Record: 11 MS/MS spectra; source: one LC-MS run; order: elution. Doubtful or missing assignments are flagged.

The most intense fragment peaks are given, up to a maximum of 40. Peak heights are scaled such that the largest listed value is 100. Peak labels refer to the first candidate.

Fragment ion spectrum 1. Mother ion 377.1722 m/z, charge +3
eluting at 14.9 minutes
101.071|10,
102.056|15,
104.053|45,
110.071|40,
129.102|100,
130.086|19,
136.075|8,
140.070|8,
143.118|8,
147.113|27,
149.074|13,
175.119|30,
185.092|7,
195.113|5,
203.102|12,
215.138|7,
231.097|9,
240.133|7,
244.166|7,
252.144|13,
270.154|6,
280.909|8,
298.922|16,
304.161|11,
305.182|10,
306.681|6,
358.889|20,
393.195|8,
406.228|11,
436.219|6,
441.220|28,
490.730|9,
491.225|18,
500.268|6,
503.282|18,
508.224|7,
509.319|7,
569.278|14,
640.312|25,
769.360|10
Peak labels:
101.071 → imm. Q
102.056 → imm. E
104.053 → imm. M
110.071 → imm. H
175.119 → y1
304.161 → y2
441.220 → y3
490.730 → y8-H2O++
491.225 → y8-NH3++
569.278 → y4
640.312 → y5
769.360 → y6
Ranking:
1) MQTEAQHER (90%)
Molecular formula: C44H72N16O17S
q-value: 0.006
Taxon: Mus musculus
Neutral mass: 1128.495 Da

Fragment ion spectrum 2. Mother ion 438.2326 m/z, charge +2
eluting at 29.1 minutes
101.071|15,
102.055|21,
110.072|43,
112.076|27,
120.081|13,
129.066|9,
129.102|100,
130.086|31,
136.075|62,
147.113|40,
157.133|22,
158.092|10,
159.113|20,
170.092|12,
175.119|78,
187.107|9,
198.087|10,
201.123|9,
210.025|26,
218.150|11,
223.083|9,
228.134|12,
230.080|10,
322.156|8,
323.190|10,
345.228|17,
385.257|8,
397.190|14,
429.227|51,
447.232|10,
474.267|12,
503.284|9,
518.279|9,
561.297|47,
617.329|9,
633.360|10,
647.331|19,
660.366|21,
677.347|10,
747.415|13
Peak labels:
101.071 → a1
102.055 → imm. E
158.092 → y1-NH3
175.119 → y1
198.087 → b2-H2O
345.228 → y3
429.227 → precursor-H2O++
474.267 → y4
561.297 → y5
660.366 → y6
Ranking:
1) QSVSEAVR (95%)
Molecular formula: C35H62N12O14
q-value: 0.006
Taxon: Mus musculus
Neutral mass: 874.451 Da

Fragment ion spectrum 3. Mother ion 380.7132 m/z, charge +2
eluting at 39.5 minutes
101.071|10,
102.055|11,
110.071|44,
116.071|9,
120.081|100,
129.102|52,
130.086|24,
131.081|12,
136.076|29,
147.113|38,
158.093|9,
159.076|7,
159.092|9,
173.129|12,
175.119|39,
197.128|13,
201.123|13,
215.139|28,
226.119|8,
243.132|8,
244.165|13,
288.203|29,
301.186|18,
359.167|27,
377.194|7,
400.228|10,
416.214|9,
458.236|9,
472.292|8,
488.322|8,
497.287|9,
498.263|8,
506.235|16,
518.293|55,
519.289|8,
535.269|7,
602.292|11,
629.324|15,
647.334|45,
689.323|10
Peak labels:
129.102 → y1-H2O
130.086 → y1-NH3
147.113 → y1
197.128 → b2-H2O
215.139 → b2
244.165 → y2
301.186 → a3
416.214 → b4
629.324 → y6-H2O
647.334 → y6
Ranking:
1) LTNSTPK (45%)
2) ITNSTPK (45%)
Neutral mass: 759.412 Da

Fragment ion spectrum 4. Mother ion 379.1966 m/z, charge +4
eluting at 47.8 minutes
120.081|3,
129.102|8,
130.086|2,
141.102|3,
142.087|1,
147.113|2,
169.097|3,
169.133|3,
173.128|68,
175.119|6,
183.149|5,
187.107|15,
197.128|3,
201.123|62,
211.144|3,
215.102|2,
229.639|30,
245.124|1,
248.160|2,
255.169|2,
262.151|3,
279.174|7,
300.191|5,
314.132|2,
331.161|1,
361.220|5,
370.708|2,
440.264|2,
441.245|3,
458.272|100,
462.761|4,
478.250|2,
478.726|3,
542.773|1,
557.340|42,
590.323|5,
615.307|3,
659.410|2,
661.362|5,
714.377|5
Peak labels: no assignments
Ranking: no peptide assigned
Neutral mass: 1512.757 Da

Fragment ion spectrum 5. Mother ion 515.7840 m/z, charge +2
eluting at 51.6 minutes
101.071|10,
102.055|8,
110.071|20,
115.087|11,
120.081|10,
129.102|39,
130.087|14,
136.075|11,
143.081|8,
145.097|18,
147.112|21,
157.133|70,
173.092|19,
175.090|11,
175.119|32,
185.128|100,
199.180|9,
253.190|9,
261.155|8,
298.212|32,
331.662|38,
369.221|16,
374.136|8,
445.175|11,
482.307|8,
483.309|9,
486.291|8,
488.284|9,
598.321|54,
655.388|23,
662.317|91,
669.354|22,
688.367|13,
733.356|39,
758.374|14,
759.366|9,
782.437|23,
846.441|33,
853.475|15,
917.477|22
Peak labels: no assignments
Ranking: unassigned
Neutral mass: 1029.553 Da

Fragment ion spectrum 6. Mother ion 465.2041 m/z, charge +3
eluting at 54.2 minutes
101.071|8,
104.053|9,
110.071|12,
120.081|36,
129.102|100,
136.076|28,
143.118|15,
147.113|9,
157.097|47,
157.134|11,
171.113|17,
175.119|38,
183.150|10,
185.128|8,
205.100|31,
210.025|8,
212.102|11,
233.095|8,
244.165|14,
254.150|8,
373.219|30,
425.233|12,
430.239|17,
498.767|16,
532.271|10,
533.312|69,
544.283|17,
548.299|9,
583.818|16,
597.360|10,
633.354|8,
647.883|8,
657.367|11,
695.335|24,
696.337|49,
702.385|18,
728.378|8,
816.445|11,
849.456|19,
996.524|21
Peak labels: no assignments
Ranking: unknown
Neutral mass: 1392.590 Da

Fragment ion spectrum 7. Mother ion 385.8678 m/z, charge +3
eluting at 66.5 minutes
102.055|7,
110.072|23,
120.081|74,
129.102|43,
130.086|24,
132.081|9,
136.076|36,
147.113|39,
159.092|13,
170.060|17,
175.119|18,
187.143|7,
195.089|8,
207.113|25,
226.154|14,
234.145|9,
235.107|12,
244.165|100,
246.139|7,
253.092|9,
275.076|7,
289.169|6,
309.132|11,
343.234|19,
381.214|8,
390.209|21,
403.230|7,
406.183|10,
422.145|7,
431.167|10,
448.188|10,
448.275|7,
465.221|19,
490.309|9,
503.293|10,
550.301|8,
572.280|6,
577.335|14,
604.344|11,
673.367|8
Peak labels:
110.072 → imm. H
159.092 → imm. W
175.119 → y1
390.209 → y3
503.293 → y4
604.344 → y5
Ranking:
1) WDHLTLSQR (85%)
Molecular formula: C51H78N16O15
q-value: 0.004
Taxon: Mus musculus
Neutral mass: 1154.582 Da
Probably co-isolated: NGHVGISFVPK (3+, m/z 385.55): y1 147.113, y2 244.165, b3 309.132, y3 343.234, b5 465.221, y5 577.335

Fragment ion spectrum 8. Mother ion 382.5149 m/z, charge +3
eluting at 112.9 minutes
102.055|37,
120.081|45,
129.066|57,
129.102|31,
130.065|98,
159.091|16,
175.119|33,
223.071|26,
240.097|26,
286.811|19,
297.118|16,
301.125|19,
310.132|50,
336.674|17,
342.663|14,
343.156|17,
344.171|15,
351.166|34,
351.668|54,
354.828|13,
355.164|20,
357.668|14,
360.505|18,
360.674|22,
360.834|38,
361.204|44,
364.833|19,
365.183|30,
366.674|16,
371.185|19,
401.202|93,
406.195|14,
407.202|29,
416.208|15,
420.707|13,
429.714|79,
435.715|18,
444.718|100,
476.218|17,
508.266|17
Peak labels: no assignments
Ranking: unassigned
Neutral mass: 1144.523 Da

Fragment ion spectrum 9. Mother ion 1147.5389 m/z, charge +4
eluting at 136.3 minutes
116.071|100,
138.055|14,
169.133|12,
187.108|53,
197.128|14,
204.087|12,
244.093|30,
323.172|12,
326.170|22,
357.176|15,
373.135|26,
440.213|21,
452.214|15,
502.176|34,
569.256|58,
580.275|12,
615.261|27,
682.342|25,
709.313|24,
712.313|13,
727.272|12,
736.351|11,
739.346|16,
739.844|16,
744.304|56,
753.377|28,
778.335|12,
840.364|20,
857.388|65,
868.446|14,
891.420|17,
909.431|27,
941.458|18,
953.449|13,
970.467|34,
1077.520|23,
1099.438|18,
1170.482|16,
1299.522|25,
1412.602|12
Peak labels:
116.071 → y1
169.133 → int(PV-CO)
187.108 → y2
197.128 → int(PV)
244.093 → b2
323.172 → int(PPQ)
326.170 → int(PVE)
357.176 → int(VQE)
373.135 → b3
440.213 → int(PVEN)
452.214 → int(PPQE)
502.176 → b4
569.256 → int(PVENE)
580.275 → int(PPQEQ)
615.261 → b5
682.342 → int(PVENEI)
709.313 → int(PPQEQE)
712.313 → int(PVQEEE)
727.272 → b6-NH3
744.304 → b6
753.377 → y7-H2O
840.364 → b7-NH3
857.388 → b7
868.446 → y8
953.449 → b8-NH3
970.467 → b8
Ranking:
1) NEEEIEIIPVQEEEEEEAEINFPAPPQEQESLPVENEIAP (90%)
Molecular formula: C199H304N46O78
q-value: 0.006
Taxon: Mus musculus
Neutral mass: 4586.126 Da

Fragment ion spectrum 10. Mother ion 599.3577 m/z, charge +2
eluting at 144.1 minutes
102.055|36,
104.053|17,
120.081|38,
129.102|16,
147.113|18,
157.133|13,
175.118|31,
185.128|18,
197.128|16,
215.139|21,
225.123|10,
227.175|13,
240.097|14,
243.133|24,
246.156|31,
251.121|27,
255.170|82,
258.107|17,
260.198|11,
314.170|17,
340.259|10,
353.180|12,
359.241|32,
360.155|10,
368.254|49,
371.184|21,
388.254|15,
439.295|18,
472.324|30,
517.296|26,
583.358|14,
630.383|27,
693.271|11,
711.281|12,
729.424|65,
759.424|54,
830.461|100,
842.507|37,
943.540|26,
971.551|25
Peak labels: no assignments
Ranking: no confident match
Neutral mass: 1196.701 Da
A peptide near this m/z would explain some peaks: MFETMAIEIEQLLAR (3+, m/z 598.98): y1 175.118, y2 246.156, y3 359.241, y4 472.324, b6 711.281, y6 729.424, y7 842.507, y8 971.551

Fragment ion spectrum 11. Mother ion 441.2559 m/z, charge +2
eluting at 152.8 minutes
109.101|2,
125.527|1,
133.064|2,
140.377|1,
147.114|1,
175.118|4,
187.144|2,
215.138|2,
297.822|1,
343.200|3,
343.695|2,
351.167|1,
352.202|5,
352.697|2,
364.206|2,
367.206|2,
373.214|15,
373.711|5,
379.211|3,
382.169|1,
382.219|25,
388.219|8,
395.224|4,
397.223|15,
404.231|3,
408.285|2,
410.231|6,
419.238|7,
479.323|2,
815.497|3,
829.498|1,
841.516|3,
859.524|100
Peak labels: no assignments
Ranking: unknown
Neutral mass: 880.497 Da

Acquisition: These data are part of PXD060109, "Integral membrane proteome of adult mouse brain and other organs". The sample comes from Mus musculus. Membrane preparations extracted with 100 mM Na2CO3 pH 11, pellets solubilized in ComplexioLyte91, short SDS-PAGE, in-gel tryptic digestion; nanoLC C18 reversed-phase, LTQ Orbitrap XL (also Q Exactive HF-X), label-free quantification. The sample: genotype: wild type; material: spleen; extract: integral membrane fraction (carbonate-extracted); time: adult. Cleaved with trypsin.